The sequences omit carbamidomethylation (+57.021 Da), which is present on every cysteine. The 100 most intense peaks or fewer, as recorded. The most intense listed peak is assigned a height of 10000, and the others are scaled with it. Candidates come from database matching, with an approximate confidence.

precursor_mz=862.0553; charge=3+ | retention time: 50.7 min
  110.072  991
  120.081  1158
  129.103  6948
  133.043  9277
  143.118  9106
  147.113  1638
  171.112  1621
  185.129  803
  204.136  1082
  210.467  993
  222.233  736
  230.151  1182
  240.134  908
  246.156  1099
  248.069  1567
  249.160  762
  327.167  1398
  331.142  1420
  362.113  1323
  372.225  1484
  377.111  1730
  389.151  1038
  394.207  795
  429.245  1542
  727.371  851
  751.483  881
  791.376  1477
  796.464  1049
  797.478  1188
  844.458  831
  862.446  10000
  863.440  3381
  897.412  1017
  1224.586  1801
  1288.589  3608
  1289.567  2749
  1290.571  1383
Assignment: GICSNFLCDTKPGDEVNM[Oxidation]TGPAGK
Est. probability: 90%
Competing matches: none in contention
Elemental formula: C106H170N30O39S3
Calculated monoisotopic mass: 2583.1404 Da
Precursor mass error: +1.4 ppm
Share of listed intensity explained: 61%
Cleavages seen: 8 of 23
Protein match: ferredoxin--NADP(+) reductase (PHATRDRAFT_23717, B7GCT8)
Protein positions: 155-178
Species: Phaeodactylum tricornutum
Precursor neutral mass: 2583.144 Da
Interpreted peaks: y1 at 147.113, y2 at 204.136, y4 at 372.225, y5 at 429.245, y8 at 791.376, y13 at 1288.589, b2 at 171.112, b3 at 331.142, b16++ at 897.412, y1-H2O at 129.103, y8-CH4SO at 727.371, y13-CH4SO at 1224.586, a2 at 143.118, int TGPA at 327.167, int CSN at 362.113, int CDT at 377.111, int LCD at 389.151, immonium F at 120.081, immonium C(cam) at 133.043

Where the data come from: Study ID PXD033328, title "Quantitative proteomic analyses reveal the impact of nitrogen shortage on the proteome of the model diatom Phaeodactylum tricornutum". Organism(s): Phaeodactylum tricornutum. Experimental condition: strain: Pt1 CCMP2561; material: cells; time: 7 days. The peptides come from proteins digested with trypsin. Spectra were recorded on Q Exactive HF using HCD fragmentation.